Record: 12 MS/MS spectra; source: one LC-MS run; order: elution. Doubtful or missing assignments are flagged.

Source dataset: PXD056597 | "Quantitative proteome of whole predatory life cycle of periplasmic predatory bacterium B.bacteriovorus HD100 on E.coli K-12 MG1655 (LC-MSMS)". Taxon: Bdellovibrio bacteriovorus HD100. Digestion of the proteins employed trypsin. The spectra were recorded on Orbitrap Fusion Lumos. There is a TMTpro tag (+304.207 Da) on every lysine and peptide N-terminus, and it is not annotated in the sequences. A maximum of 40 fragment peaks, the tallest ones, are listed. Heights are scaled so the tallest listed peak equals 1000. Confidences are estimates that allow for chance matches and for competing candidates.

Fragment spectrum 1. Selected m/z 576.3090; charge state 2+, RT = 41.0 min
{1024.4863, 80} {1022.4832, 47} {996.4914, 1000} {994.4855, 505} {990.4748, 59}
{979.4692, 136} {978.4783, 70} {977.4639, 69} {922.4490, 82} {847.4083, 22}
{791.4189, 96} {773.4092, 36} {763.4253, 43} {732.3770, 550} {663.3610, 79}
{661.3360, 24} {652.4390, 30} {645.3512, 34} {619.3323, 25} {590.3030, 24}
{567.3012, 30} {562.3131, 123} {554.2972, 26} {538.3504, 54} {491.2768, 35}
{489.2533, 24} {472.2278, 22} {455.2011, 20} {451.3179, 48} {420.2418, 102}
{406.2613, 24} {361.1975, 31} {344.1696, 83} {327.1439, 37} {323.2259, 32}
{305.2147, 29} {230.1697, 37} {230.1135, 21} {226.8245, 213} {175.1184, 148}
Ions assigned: 175.1184 (y1 +R), 361.1975 (y2 +W), 489.2533 (y3 +Q), 590.3030 (y4 +T), 661.3360 (y5 +A), 732.3770 (y6 +A), 420.2418 (b1 +D), 491.2768 (b2 +A), 562.3131 (b3 +A), 663.3610 (b4 +T), 791.4189 (b5 +Q), 344.1696 (y2-17), 472.2278 (y3-17), 645.3512 (b4-18), 773.4092 (b5-18), 763.4253 (a5), 567.3012 (parent-18^2), 305.2147 (cleaved tag)
Potential peptides:
1. DAATQWR: 0.99
Explained intensity: 36%; From protein: YARHG domain-containing protein (Bd2480, Q6MKC2)

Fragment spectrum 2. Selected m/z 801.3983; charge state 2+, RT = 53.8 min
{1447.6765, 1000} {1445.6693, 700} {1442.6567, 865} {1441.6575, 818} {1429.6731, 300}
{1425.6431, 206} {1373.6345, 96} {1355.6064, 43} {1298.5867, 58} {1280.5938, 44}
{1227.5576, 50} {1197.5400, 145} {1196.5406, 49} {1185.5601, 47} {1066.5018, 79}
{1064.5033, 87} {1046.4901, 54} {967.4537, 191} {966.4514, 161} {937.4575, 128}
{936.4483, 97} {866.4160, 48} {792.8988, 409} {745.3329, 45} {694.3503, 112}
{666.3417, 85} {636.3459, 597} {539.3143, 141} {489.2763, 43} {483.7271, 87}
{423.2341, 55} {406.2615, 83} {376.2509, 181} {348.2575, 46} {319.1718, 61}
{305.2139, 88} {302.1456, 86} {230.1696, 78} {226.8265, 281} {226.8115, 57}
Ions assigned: 319.1718 (y3 +GSR), 489.2763 (y5 +AV), 636.3459 (y6 +F), 936.4483 (y9 +AND), 1196.5406 (y11 +ME), 406.2615 (b1 +T), 666.3417 (b3 +ME), 966.4514 (b6 +AND), 302.1456 (y3-17), 305.2139 (cleaved tag), 967.4537 (b6 iso1)
Potential peptides:
1. TMEANDFAVGSR: 0.90
Explained intensity: 20%; From protein: Putative glycosyl transferase (Bd1561, Q6MMR3)

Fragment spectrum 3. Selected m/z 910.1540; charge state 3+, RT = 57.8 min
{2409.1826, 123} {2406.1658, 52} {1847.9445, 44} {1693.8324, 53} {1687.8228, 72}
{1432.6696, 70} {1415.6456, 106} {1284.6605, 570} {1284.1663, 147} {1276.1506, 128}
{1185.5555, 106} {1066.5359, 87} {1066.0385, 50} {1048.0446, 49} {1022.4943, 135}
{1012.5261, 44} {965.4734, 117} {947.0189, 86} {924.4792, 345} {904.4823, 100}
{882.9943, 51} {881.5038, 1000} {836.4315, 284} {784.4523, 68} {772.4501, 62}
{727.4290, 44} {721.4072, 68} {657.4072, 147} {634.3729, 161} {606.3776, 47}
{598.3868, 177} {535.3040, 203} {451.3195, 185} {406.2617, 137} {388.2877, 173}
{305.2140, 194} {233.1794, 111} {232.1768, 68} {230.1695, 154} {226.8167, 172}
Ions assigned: 451.3195 (y1 +K), 598.3868 (y2 +F), 727.4290 (y3 +E), 784.4523 (y4 +G), 881.5038 (y5 +P), 657.4072 (y6^2 +K), 772.4501 (y8^2 +TE), 947.0189 (y11^2 +EGY), 1048.0446 (y13^2 +SD), 406.2617 (b1 +T), 535.3040 (b2 +E), 634.3729 (b3 +V), 721.4072 (b4 +S), 836.4315 (b5 +D), 965.4734 (b6 +E), 1022.4943 (b7 +G), 1185.5555 (b8 +Y), 1415.6456 (b10 +TE), 1847.9445 (b11 +K), 924.4792 (b11^2), 1066.0385 (b14^2 +PGE), 606.3776 (a3), 904.4823 (parent-17^3), 305.2140 (cleaved tag), 1066.5359 (b14^2 iso1)
Potential peptides:
1. TEVSDEGYTEKPGEFK: 0.99
Explained intensity: 67%; From protein: Uncharacterized protein (Bd0149, Q6MRD8)

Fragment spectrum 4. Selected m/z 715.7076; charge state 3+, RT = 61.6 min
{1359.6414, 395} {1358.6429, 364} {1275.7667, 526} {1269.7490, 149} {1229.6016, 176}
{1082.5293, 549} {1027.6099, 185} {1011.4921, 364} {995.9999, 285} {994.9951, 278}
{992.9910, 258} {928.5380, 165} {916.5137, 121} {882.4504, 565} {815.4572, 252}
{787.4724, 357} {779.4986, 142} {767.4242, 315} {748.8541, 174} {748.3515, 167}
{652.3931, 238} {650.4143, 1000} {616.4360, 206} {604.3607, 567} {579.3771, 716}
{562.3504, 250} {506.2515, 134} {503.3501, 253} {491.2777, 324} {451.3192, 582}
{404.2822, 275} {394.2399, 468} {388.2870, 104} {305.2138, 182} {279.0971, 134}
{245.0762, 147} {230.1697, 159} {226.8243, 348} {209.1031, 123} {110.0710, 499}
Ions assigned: 451.3192 (y1 +K), 579.3771 (y2 +Q), 650.4143 (y3 +A), 787.4724 (y4 +H), 394.2399 (y4^2), 916.5137 (y5 +E), 491.2777 (b2 +GE), 604.3607 (b3 +I), 767.4242 (b4 +Y), 882.4504 (b5 +D), 1011.4921 (b6 +E), 1082.5293 (b7 +A), 1229.6016 (b8 +F), 1358.6429 (b9 +E), 748.3515 (b10^2 +H), 562.3504 (y2-17), 209.1031 (internal HA), 245.0762 (internal DE), 279.0971 (internal YD), 110.0710 (imm. H), 305.2138 (cleaved tag), 748.8541 (b10^2 iso1), 1359.6414 (b9 iso1)
Potential peptides:
1. GEIYDEAFEHAQK: 0.99
Explained intensity: 68%; From protein: Threonine ammonia-lyase (ilvA, Q6MP14)
Probable co-eluting peptide: VVLYGSGK/2 at m/z 715.95, with 503.3501 (b2), 616.4360 (b3), 652.3931 (y4), 779.4986 (b4), 815.4572 (y5), 928.5380 (y6), 1027.6099 (y7)

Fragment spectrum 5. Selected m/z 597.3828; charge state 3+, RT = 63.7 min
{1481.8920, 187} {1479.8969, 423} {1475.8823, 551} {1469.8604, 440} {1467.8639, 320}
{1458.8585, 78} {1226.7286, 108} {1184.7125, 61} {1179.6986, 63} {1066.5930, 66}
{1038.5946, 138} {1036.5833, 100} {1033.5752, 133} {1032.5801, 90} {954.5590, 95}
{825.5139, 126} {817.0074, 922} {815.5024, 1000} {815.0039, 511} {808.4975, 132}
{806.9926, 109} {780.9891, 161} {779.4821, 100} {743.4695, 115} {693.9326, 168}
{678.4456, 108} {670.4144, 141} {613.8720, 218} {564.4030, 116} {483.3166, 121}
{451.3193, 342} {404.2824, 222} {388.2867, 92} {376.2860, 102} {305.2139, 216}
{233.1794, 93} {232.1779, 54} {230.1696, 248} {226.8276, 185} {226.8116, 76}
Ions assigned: 451.3193 (y1 +K), 564.4030 (y2 +L), 678.4456 (y3 +N), 825.5139 (y4 +F), 954.5590 (y5 +E), 693.9326 (y6^2 +K), 404.2824 (b1 +V), 483.3166 (b3^2 +KE), 1226.7286 (b5 +FN), 613.8720 (b5^2), 670.4144 (b6^2 +L), 376.2860 (a1), 305.2139 (cleaved tag)
Potential peptides:
1. VKEFNLK: 0.99
Explained intensity: 24%; From protein: Isocitrate dehydrogenase [NADP] (icdA, Q6MH39)

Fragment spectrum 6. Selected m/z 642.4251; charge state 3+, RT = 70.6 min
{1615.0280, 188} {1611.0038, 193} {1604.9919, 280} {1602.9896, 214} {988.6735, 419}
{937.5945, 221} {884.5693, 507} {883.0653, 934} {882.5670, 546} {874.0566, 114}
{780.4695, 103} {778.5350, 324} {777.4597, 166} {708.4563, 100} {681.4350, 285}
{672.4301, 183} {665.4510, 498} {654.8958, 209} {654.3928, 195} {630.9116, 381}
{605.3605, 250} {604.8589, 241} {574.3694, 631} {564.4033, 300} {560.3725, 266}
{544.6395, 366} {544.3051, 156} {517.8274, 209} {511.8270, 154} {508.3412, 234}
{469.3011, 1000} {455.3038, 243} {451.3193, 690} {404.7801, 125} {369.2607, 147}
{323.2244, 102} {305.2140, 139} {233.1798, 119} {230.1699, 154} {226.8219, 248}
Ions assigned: 451.3193 (y1 +K), 564.4033 (y2 +L), 665.4510 (y3 +T), 778.5350 (y4 +L), 988.6735 (y6 +PL), 369.2607 (b1^2 +K), 404.7801 (b2^2 +A), 937.5945 (b3 +E), 469.3011 (b3^2), 517.8274 (b4^2 +P), 574.3694 (b5^2 +L), 630.9116 (b6^2 +L), 681.4350 (b7^2 +T), 672.4301 (b7-18^2), 305.2140 (cleaved tag)
Potential peptides:
1. KAEPLLTLK: 0.99
Explained intensity: 47%; From protein: Deoxyribodipyrimidine photolyase-class I (phr, Q6ML17)

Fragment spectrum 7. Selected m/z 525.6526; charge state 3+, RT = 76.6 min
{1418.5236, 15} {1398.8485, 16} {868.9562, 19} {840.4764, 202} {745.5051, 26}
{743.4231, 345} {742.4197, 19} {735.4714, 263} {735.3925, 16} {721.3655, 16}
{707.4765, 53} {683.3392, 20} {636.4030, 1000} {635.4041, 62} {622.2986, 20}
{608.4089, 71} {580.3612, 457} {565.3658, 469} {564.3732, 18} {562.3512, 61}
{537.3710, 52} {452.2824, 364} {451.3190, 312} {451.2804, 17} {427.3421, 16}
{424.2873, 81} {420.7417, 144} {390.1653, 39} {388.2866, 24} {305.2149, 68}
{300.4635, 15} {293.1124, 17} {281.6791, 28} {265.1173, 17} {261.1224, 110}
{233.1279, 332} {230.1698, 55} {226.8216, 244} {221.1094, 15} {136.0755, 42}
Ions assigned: 451.3190 (y1 +K), 580.3612 (y2 +E), 743.4231 (y3 +Y), 840.4764 (y4 +P), 420.7417 (y4^2), 452.2824 (b1 +F), 565.3658 (b2 +I), 636.4030 (b3 +A), 735.4714 (b4 +V), 562.3512 (y2-18), 281.6791 (y2-18^2), 424.2873 (a1), 537.3710 (a2), 608.4089 (a3), 707.4765 (a4), 233.1279 (internal PY-28), 261.1224 (internal PY), 265.1173 (internal YE-28), 293.1124 (internal YE), 390.1653 (internal PYE), 136.0755 (imm. Y), 305.2149 (cleaved tag)
Potential peptides:
1. FIAVPYEK: 0.99
Explained intensity: 88%; From protein: EcxA zinc-binding domain-containing protein (Bd3137, Q6MIL8)

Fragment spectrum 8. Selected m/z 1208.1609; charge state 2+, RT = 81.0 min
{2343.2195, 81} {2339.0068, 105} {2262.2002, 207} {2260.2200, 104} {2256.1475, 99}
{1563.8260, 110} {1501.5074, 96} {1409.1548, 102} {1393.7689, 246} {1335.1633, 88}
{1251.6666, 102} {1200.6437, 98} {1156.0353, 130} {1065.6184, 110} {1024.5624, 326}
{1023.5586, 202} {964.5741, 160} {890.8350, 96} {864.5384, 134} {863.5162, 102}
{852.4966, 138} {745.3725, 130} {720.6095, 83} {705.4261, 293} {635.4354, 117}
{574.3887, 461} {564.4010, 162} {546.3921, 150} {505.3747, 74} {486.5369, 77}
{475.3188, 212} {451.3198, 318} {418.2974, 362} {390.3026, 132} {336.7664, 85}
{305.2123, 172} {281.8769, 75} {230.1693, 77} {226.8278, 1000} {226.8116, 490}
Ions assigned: 451.3198 (y1 +K), 564.4010 (y2 +L), 635.4354 (y3 +A), 863.5162 (y6 +GGN), 964.5741 (y7 +T), 1065.6184 (y8 +T), 1563.8260 (y13), 418.2974 (b1 +I), 475.3188 (b2 +G), 574.3887 (b3 +V), 705.4261 (b4 +M), 852.4966 (b5 +F), 1023.5586 (b7 +GN), 390.3026 (a1), 546.3921 (a3), 305.2123 (cleaved tag)
Potential peptides:
1. IGVMFGNPETTTGGNALK: 0.99
Explained intensity: 44%; From protein: Protein RecA (recA, P62212)

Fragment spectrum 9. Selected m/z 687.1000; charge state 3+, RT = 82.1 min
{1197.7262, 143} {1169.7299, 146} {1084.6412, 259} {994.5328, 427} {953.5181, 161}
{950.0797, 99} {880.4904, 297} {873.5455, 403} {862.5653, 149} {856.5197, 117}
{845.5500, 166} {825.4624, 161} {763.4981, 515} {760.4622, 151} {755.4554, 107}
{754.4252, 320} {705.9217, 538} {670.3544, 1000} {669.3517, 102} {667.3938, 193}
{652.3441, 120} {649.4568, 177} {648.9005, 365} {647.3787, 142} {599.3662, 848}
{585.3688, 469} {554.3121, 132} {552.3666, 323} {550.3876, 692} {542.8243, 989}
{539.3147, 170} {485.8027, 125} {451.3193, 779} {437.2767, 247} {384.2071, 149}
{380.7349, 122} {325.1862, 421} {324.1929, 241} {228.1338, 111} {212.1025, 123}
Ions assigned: 451.3193 (y1 +K), 550.3876 (y2 +V), 649.4568 (y3 +V), 763.4981 (y4 +N), 862.5653 (y5 +V), 647.3787 (b3 +RAD), 324.1929 (b3^2), 760.4622 (b4 +L), 380.7349 (b4^2), 873.5455 (b5 +I), 437.2767 (b5^2), 485.8027 (b6^2 +P), 1084.6412 (b7 +N), 542.8243 (b7^2), 1197.7262 (b8 +L), 599.3662 (b8^2), 648.9005 (b9^2 +V), 705.9217 (b10^2 +N), 755.4554 (b11^2 +V), 1169.7299 (y8-17), 585.3688 (y8-17^2), 856.5197 (b5-17), 845.5500 (a5), 212.1025 (internal PN), 228.1338 (internal NL), 325.1862 (internal IPN)
Potential peptides:
1. RADLIPNLVNVVK: 0.99
Explained intensity: 70%; From protein: Probable lipoprotein (lemA, Q6MNN7)
Probable co-eluting peptide: FSMPLNIGAASDTK/3 at m/z 687.38, with 539.3147 (b2), 552.3666 (y2), 667.3938 (y3), 670.3544 (b3), 754.4252 (y4), 825.4624 (y5), 880.4904 (b5), 953.5181 (y7), 994.5328 (b6)

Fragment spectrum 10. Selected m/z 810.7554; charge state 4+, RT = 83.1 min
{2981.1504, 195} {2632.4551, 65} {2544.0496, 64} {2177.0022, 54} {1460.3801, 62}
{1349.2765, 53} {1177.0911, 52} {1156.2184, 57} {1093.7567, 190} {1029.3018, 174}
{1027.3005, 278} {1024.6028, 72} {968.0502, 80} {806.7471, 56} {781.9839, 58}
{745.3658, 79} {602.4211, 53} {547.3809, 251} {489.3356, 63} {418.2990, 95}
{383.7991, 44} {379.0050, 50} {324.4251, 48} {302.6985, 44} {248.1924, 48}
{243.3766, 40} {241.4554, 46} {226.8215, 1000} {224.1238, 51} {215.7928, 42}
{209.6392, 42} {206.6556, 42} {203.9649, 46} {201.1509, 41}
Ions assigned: 1093.7567 (y4), 547.3809 (y4^2), 418.2990 (b1 +L), 489.3356 (b2 +A), 602.4211 (b3 +L), 781.9839 (b9^2), 968.0502 (b12^2 +EEN), 1024.6028 (b13^2 +L)
Potential peptides:
1. LALTNLEAKEENLVPLKK: 0.90
Explained intensity: 24%; From protein: Uncharacterized protein (Bd0739, Q6MPV1)

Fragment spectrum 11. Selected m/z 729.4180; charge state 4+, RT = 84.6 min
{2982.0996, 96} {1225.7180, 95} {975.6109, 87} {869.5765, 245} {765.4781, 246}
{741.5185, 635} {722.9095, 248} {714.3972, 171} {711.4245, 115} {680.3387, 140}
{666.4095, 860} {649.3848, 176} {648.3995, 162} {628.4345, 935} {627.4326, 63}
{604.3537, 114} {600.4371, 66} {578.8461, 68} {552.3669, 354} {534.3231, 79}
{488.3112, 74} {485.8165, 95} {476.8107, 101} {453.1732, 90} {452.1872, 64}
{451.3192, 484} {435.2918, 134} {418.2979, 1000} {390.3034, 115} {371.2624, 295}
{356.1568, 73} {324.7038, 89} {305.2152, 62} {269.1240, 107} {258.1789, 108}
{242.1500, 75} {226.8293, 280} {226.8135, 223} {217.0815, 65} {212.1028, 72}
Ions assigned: 451.3192 (y1 +K), 552.3669 (y2 +T), 666.4095 (y3 +N), 765.4781 (y4 +V), 975.6109 (y6 +PL), 488.3112 (y6^2), 722.9095 (y12^2), 418.2979 (b1 +I), 628.4345 (b3 +PL), 741.5185 (b4 +L), 869.5765 (b5 +Q), 648.3995 (y3-18), 649.3848 (y3-17), 324.7038 (y3-18^2), 714.3972 (y12-17^2), 1225.7180 (b9-18), 390.3034 (a1), 600.4371 (a3), 212.1028 (internal NP), 217.0815 (internal TD), 242.1500 (internal LQ), 269.1240 (internal NPG), 356.1568 (internal PGNS), 305.2152 (cleaved tag)
Potential peptides:
1. IPLLQTDASINPGNSGGPLVNTK: 0.70
2. IPLIQTDASINPGNSGGPLVNTK: 0.20
Mass alone cannot separate the I and L versions.

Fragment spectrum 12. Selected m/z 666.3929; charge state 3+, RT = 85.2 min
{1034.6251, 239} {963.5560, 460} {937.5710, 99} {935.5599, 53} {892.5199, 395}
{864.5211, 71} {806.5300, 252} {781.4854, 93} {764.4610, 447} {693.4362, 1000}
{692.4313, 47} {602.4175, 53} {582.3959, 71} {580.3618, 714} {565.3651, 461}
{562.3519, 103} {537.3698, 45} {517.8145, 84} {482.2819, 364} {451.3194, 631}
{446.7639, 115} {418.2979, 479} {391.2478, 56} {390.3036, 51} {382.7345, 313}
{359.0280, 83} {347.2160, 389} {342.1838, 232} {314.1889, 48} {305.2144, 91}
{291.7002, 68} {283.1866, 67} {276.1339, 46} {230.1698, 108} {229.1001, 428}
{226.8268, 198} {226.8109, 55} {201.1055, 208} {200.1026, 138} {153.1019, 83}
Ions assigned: 451.3194 (y1 +K), 580.3618 (y2 +E), 806.5300 (y4 +IL), 937.5710 (y5 +M), 1034.6251 (y6 +P), 517.8145 (y6^2), 418.2979 (b1 +L), 565.3651 (b2 +F), 764.4610 (b4 +QA), 892.5199 (b5 +Q), 963.5560 (b6 +A), 562.3519 (y2-18), 390.3036 (a1), 537.3698 (a2), 864.5211 (a5), 935.5599 (a6), 200.1026 (internal QA), 201.1055 (internal PM-28), 229.1001 (internal PM), 276.1339 (internal FQ), 342.1838 (internal PMI), 305.2144 (cleaved tag)
Potential peptides:
1. LFQAQAPMILEK: 0.99
Explained intensity: 64%; From protein: DUF4403 family protein (Bd2538, Q6MK73)